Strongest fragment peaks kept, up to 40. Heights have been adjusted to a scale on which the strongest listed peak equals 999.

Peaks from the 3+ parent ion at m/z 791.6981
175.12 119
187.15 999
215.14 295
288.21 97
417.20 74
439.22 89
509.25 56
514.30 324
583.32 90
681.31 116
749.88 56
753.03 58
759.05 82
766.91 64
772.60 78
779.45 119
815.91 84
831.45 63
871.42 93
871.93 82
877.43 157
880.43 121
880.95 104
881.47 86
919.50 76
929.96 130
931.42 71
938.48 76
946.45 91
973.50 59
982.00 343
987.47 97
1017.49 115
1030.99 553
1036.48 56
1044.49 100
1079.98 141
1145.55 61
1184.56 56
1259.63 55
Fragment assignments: 175.12 = y1, 288.21 = y2, 514.30 = y4, 681.31 = y5, 877.43 = y7, 439.22 = y7^2+, 1036.48 = y17^2+, 1079.98 = y18^2+, 215.14 = b2, 417.20 = b4, 1145.55 = b10, 583.32 = y5-98, 779.45 = y7-98, 946.45 = y8-98, 1017.49 = y9-98, 509.25 = y9-98^2+, 1259.63 = y11-98, 815.91 = y14-98^2+, 880.43 = y15-98^2+, 929.96 = y16-98^2+, 987.47 = y17-98^2+, 1030.99 = y18-98^2+, 187.15 = a2
Match: TLSDVEDQKELAS[Phospho]PVS[Phospho]PELR
Assignment confidence: near certain, 99%
Modifications: phosphorylation on S13 and phosphorylation on S16 | Calculated monoisotopic mass: 2372.0550 Da | Precursor mass error: +7.4 ppm | Explained intensity: 72% | Cleavages seen: 9 of 19

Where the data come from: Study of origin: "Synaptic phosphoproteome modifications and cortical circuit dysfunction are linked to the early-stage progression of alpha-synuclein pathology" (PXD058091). The sample comes from Mus musculus. Experimental condition: strain: C57; material: sensorimotor cortex homogenate; treatment: alpha-synuclein preformed fibrils; time: 3 months post-injection; extract: phosphopeptide enrichment (PolyMAC). Digestion was done with trypsin. Spectra from Orbitrap Fusion Lumos, fragmentation method HCD.